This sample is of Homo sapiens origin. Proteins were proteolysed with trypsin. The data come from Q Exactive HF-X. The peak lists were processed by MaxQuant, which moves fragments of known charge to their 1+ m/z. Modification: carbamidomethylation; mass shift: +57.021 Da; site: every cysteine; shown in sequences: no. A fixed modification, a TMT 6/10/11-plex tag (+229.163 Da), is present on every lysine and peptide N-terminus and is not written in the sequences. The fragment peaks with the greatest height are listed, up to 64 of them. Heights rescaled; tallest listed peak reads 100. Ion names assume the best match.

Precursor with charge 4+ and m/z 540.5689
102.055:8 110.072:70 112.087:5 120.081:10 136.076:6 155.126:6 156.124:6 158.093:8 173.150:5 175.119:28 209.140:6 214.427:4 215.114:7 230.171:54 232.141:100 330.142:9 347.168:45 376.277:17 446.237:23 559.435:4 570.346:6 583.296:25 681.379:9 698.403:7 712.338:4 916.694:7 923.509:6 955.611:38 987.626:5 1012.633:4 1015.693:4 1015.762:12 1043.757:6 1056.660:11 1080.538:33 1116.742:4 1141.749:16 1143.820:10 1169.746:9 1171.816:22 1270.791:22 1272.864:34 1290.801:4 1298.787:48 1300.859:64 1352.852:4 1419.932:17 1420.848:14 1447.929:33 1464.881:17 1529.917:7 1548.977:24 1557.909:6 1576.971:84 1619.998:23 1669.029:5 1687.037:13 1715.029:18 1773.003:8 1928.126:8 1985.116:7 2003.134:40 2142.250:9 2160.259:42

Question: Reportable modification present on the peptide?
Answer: Yes, it bears deamidation on N10.

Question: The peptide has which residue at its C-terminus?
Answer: That is arginine (R).

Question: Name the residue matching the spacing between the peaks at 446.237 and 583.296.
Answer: The difference is 137.059, which corresponds to histidine (H), residue mass 137.059.

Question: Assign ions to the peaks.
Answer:
175.119  y1
232.141  y2
347.168  y3
446.237  y4
583.296  y5
712.338  y6
1043.757  b3
1171.816  b4
1300.859  b5
1447.929  b6
1576.971  b7
1928.126  b10
158.093  y1-NH3
215.114  y2-NH3
330.142  y3-NH3
559.435  a1
916.694  a2
1015.762  a3
1143.820  a4
1272.864  a5
1419.932  a6
1548.977  a7
102.055  E immonium
110.072  H immonium
112.087  R-NH3 immonium
120.081  F immonium
230.171  whole tag

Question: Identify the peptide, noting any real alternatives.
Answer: KKVQEFEHVN(deam)GR [99%]

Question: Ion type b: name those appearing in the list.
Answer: b3, b4, b5, b6, b7 and b10.

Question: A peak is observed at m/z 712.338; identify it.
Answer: m/z 712.338, ion y6, the last 6 residues (EHVNGR), charge 1+.

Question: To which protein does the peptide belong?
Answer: Chromodomain-helicase-DNA-binding protein 4 (CHD4, Q14839), residues 1504 to 1515.

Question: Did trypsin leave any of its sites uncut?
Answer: Uncut after K1 and K2; total 2.